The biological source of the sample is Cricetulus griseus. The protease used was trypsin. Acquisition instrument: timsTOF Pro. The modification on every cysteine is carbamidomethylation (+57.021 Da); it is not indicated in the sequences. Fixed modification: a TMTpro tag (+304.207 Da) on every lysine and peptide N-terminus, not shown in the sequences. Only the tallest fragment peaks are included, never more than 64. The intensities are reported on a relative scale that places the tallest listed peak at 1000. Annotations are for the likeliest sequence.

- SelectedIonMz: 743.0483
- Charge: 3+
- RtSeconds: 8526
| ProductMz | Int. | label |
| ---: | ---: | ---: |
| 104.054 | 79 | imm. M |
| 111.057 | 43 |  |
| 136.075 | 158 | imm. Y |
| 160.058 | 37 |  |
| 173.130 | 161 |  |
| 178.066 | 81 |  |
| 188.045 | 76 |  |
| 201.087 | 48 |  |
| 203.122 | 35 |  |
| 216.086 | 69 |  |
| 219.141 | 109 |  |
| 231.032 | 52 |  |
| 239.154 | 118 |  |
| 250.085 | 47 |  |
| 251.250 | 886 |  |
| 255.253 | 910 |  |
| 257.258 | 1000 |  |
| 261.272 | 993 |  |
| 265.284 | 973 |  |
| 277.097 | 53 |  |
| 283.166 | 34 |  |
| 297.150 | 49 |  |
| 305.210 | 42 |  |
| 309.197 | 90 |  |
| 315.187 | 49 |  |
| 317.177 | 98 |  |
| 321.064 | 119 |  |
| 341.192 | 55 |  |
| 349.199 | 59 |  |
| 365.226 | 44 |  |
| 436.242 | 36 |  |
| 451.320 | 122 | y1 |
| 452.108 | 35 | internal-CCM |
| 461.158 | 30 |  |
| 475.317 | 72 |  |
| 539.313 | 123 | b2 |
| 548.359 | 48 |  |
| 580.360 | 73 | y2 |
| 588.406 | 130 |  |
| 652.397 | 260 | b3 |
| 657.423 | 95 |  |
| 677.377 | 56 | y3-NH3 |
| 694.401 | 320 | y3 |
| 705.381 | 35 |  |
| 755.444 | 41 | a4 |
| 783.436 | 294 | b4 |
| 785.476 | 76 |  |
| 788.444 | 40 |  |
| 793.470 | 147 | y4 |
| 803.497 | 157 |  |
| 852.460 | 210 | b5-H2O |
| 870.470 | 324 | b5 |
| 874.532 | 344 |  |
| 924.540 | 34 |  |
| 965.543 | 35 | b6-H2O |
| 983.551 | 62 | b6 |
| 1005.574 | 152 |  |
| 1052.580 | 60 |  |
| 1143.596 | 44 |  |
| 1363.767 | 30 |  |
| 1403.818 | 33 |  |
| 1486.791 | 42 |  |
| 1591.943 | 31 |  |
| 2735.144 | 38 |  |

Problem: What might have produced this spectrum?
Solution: AYLMSICCMVNEK
Probability correct: 99%
Next best: -

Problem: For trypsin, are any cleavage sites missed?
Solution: It has none.